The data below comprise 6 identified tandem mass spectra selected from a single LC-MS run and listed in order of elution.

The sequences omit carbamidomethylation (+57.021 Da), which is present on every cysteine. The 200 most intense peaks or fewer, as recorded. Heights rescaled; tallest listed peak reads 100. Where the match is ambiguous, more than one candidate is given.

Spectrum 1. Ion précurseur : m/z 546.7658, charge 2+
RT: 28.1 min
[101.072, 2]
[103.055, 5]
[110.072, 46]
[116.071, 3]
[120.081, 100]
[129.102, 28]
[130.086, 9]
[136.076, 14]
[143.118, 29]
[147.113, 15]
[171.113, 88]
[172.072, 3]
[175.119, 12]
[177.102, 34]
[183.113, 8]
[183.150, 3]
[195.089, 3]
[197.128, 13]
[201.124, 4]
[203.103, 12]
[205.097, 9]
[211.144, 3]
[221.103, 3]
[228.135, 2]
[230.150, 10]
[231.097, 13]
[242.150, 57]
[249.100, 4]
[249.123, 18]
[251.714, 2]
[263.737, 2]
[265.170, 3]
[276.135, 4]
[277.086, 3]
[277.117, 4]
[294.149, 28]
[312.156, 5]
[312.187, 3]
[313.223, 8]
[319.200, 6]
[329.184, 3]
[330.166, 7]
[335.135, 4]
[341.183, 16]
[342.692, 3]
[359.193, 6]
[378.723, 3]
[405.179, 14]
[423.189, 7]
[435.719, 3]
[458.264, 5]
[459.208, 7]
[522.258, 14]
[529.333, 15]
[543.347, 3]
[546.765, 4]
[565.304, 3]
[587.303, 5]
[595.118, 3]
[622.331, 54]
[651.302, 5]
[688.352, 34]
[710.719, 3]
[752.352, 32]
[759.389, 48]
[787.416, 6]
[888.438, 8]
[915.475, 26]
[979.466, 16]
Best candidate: GFEHGNYIR
Certainty: confident
Mass error: +2.0 ppm | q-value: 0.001 | Source protein: Aminotransferase (TPE_1960, S6A8U4)
Assignments: 175.119 = y1, 565.304 = y4, 622.331 = y5, 759.389 = y6, 888.438 = y7, 205.097 = b2, 435.719 = y7-H2O++, 177.102 = a2, 546.765 = p++, 335.135 = int GNY, 110.072 = imm(H), 120.081 = imm(F), 136.076 = imm(Y)

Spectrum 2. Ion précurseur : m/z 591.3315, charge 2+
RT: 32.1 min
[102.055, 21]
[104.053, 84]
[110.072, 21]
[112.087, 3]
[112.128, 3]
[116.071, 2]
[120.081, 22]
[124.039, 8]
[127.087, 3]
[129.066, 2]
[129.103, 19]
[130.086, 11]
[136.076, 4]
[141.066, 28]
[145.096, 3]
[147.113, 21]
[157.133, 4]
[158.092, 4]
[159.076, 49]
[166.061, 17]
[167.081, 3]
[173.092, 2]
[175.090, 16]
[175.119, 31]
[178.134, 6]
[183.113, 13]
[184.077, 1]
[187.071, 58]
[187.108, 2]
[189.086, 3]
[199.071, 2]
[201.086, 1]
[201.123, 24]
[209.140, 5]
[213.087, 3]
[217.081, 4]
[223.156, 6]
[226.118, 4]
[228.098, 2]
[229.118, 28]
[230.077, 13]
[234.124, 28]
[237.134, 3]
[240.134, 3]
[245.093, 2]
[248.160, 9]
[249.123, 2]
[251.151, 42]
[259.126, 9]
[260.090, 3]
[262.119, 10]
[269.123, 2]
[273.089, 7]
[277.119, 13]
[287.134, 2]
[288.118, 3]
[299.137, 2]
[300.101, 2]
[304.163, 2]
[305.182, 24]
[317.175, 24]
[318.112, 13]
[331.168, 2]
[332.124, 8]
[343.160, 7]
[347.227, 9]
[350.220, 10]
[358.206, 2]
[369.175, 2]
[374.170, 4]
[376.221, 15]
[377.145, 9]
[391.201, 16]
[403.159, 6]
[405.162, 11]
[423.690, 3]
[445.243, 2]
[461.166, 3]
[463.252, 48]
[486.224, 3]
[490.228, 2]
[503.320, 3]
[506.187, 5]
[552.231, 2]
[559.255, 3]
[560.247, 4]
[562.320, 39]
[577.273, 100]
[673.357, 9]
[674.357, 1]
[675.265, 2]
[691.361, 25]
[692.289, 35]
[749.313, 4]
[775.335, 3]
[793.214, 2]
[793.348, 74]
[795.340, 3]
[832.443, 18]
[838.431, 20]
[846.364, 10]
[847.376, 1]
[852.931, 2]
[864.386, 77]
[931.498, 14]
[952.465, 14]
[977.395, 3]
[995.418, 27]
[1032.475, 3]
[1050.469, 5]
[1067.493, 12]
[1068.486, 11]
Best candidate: LHVAEEGVSLK
Certainty: probable
Mass error: +2.8 ppm | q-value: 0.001 | Source protein: Inosine 5-monophosphate dehydrogenase (guaB, S6A7W8)
Assignments: 147.113 = y1, 347.227 = y3, 503.320 = y5, 832.443 = y8, 251.151 = b2, 350.220 = b3, 129.103 = y1-H2O, 130.086 = y1-NH3, 331.168 = b6-H2O++, 223.156 = a2, 102.055 = imm(E), 110.072 = imm(H)
Likely interfering peptide: IDNFEVSAGTK/2 at m/z 590.80, with 229.118 = b2, 248.160 = y2, 305.182 = y3, 343.160 = b3, 376.221 = y4, 463.252 = y5, 490.228 = b4, 562.320 = y6, 691.361 = y7, 838.431 = y8

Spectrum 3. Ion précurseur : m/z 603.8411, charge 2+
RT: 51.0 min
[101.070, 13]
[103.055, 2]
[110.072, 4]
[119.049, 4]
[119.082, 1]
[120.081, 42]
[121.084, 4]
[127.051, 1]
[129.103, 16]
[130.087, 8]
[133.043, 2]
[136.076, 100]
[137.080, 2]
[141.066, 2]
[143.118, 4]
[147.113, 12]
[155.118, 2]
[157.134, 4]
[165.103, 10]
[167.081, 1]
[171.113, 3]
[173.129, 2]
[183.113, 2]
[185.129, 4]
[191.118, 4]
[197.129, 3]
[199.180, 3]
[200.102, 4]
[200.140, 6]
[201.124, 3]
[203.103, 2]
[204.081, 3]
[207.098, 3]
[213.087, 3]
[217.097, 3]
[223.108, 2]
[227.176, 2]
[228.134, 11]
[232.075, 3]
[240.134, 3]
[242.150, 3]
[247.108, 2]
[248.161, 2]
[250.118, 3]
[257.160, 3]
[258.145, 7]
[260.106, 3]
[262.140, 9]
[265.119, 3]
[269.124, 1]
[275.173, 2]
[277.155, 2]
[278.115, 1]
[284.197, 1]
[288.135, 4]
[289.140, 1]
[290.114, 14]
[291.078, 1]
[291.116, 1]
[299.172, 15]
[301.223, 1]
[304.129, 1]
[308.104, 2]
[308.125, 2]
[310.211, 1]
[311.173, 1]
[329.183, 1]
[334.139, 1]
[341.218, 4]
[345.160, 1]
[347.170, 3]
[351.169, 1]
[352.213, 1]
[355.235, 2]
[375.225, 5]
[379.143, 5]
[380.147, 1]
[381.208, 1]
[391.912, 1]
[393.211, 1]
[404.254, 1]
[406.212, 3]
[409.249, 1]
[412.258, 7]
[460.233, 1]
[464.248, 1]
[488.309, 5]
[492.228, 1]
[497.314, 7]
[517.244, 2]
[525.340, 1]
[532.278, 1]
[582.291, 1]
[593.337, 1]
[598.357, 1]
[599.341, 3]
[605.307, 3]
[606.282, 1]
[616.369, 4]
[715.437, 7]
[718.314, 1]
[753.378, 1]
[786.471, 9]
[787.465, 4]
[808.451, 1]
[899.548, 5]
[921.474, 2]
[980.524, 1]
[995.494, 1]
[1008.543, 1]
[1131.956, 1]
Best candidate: GSYLAVQLLDK
Certainty: confident
Mass error: +1.7 ppm | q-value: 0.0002 | Source protein: DNA-directed RNA polymerase subunit beta' (rpoC, S5ZS96)
Assignments: 147.113 = y1, 262.140 = y2, 375.225 = y3, 488.309 = y4, 616.369 = y5, 715.437 = y6, 786.471 = y7, 308.125 = b3, 129.103 = y1-H2O, 130.087 = y1-NH3, 598.357 = y5-H2O, 599.341 = y5-NH3, 127.051 = b2-H2O, 290.114 = b3-H2O, 143.118 = int AV-CO, 157.134 = int LA-CO, 171.113 = int AV, 185.129 = int LA, 199.180 = int LL-CO, 200.140 = int VQ-CO, 227.176 = int LL, 228.134 = int VQ, 242.150 = int QL, 277.155 = int YL, 284.197 = int LAV, 299.172 = int AVQ, 341.218 = int VQL, 355.235 = int QLL, 412.258 = int LAVQ, 101.070 = imm(Q), 136.076 = imm(Y), 137.080 = imm(Y) isotope, 291.116 = b3-H2O isotope
Likely interfering peptide: FCALNYGTQFAQMQK/3 at m/z 602.95, with 275.173 = y2, 379.143 = b3, 406.212 = y3, 492.228 = b4, 605.307 = y5

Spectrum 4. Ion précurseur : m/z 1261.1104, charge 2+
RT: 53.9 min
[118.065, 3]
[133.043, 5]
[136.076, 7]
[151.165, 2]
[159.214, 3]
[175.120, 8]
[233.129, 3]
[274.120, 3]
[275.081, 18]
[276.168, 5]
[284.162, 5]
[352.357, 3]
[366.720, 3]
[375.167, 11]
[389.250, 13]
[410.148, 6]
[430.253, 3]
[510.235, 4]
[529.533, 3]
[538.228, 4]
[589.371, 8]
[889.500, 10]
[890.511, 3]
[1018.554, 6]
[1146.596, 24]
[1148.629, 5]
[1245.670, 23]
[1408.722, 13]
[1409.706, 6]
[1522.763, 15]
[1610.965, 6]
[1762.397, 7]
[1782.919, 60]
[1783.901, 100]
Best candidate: TSLCGGYPYNYVEQSNVTVITR
Certainty: probable
Mass error: +4.3 ppm | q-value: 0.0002 | Source protein: Peptidase M42 family protein (TPE_1889, S6A0T8)
Assignments: 175.120 = y1, 276.168 = y2, 389.250 = y3, 589.371 = y5, 889.500 = y8, 1146.596 = y10, 1245.670 = y11, 1408.722 = y12, 1522.763 = y13, 1782.919 = y15, 284.162 = b3-H2O, 274.120 = int LC, 275.081 = int CGG, 375.167 = int PYN, 538.228 = int YPYN, 133.043 = imm(C(cam)), 136.076 = imm(Y), 890.511 = y8 isotope

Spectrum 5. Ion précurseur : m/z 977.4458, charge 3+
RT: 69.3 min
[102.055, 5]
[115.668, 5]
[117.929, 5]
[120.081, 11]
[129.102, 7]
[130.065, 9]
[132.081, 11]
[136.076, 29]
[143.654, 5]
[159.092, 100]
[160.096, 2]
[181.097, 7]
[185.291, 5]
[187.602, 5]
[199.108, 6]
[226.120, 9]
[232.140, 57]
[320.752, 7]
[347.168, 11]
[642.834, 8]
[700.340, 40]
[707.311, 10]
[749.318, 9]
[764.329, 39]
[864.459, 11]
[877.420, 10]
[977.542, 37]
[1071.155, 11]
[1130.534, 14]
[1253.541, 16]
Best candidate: TPEYNELFSGDPTWVTESIGGM[+15.9949]GVDGR
Certainty: probable
Mass error: +2.7 ppm | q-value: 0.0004 | Source protein: Formate acetyltransferase (TPE_1458, S5ZZY6)
Assignments: 232.140 = y2, 347.168 = y3, 707.311 = y7, 764.329 = y8, 877.420 = y9, 199.108 = b2, 1253.541 = b11, 700.340 = y8-CH4SO, 181.097 = b2-H2O, 102.055 = imm(E), 120.081 = imm(F), 136.076 = imm(Y), 159.092 = imm(W), 160.096 = imm(W) isotope

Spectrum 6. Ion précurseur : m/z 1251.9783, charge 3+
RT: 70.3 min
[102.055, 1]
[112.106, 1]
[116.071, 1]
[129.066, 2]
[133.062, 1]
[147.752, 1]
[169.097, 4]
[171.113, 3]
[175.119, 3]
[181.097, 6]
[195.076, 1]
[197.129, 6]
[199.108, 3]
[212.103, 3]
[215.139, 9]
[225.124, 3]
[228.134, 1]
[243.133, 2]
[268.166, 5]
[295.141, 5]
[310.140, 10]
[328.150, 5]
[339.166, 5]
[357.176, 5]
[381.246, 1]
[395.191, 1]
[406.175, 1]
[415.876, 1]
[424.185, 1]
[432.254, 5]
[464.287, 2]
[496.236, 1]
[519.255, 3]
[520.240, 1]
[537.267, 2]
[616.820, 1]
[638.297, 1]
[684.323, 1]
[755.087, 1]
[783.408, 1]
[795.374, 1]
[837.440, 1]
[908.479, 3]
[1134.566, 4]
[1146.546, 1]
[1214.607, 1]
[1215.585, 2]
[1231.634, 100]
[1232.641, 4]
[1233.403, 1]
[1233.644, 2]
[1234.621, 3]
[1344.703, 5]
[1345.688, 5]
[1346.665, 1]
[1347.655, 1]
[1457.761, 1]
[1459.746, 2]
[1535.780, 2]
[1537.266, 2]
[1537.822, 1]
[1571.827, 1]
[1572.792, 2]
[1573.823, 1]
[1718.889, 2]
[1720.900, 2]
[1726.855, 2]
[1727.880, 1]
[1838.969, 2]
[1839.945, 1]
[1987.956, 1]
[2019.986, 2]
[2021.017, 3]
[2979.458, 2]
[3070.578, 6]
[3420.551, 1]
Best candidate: EINPTEPAVITVGQFHSGSAFNIIPPEAYLEGTVR
Certainty: probable
Mass error: +2.2 ppm | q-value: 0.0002 | Source protein: M20/M25/M40 family peptidase (TPE_0674, S5ZST7)
Assignments: 175.119 = y1, 432.254 = y4, 837.440 = y7, 908.479 = y8, 519.255 = y9++, 1134.566 = y10, 1231.634 = y11, 1344.703 = y12, 1457.761 = y13, 1571.827 = y14, 1718.889 = y15, 2021.017 = y19, 1345.688 = y25++, 3070.578 = y29, 1535.780 = y29++, 243.133 = b2, 357.176 = b3, 684.323 = b6, 1214.607 = y11-NH3, 225.124 = b2-H2O, 339.166 = b3-H2O, 537.267 = b5-H2O, 102.055 = a1, 215.139 = a2, 169.097 = int PA, 171.113 = int AV, 181.097 = int PT-H2O, 199.108 = int PT, 212.103 = int NP, 228.134 = int IN, 268.166 = int PAV, 310.140 = int PTE-H2O, 328.150 = int PTE, 381.246 = int PAVI, 395.191 = int PPEA, 496.236 = int PTEPA, 1232.641 = y11 isotope, 1233.644 = y11 2nd isotope

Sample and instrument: The sample: organism: Treponema pedis; material: cell pellet. Proteins were proteolysed with trypsin. The peptides were measured on Q Exactive.